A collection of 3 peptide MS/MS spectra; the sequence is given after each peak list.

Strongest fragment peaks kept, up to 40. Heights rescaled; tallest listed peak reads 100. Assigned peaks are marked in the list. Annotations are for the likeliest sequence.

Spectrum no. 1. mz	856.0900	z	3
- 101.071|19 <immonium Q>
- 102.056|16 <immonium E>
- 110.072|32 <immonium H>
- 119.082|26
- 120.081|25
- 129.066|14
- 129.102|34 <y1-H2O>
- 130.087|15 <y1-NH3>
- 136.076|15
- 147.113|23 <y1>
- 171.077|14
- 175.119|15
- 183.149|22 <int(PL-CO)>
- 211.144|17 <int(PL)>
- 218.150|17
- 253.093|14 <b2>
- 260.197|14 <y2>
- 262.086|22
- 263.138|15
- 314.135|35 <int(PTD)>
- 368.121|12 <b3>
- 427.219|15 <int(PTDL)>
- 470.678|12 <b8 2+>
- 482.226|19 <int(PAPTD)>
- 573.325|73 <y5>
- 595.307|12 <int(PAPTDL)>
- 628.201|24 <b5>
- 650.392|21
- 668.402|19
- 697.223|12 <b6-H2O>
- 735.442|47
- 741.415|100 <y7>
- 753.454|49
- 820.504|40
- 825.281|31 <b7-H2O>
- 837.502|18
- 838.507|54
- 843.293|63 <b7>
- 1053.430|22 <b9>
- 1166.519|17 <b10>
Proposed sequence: HDDMESQPLIGTQSTAIPAPTDLK via the M+1 peak
Conf.: highly likely, 90%
Protein: Fibronectin (FN1, P02751)
Organism: Homo sapiens
Measured neutral mass: 2565.248 Da (M+1 peak)

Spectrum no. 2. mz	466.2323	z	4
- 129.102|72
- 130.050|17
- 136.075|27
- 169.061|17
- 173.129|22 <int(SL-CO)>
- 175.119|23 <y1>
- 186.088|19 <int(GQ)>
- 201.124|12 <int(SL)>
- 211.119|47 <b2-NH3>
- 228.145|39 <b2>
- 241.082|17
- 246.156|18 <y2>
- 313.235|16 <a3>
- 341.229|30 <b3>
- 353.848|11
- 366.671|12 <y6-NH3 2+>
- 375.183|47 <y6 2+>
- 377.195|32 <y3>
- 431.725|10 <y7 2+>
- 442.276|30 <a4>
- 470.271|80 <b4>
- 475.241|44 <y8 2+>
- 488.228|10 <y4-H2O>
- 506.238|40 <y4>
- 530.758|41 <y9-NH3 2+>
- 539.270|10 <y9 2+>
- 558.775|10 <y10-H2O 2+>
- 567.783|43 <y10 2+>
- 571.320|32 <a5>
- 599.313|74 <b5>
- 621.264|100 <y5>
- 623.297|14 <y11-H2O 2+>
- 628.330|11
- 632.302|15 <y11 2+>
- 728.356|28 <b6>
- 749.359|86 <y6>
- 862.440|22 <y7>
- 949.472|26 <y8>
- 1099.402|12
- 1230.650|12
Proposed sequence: ARLEEEGQSLKDEMAR
Conf.: almost certain, 99%
Error: +0.1 ppm
Protein: Glial fibrillary acidic protein (GFAP, P14136)
Organism: Homo sapiens
Measured neutral mass: 1860.900 Da

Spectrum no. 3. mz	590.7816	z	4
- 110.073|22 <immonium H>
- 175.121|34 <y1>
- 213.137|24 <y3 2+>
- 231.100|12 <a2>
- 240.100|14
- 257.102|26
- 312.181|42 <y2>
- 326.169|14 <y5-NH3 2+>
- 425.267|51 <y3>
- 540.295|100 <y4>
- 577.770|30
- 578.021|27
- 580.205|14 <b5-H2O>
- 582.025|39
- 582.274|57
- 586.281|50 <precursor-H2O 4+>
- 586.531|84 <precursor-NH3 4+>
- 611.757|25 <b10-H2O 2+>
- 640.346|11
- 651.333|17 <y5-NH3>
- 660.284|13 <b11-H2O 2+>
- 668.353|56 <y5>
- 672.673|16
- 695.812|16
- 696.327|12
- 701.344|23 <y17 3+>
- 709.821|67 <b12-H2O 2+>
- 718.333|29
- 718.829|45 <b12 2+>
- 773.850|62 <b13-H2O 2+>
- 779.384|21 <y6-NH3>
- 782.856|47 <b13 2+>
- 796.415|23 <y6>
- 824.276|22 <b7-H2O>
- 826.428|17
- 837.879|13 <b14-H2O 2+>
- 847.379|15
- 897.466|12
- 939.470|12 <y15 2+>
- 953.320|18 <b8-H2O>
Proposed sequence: EESHDEDEIRPVQQQDLHR
Conf.: almost certain, 99%
Error: +7.8 ppm
Protein: Outer mitochondrial transmembrane helix translocase (ATAD1, Q8NBU5)
Organism: Homo sapiens
Measured neutral mass: 2359.097 Da

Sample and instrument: The sample analysed here came from Homo sapiens. The data were collected using HCD fragmentation.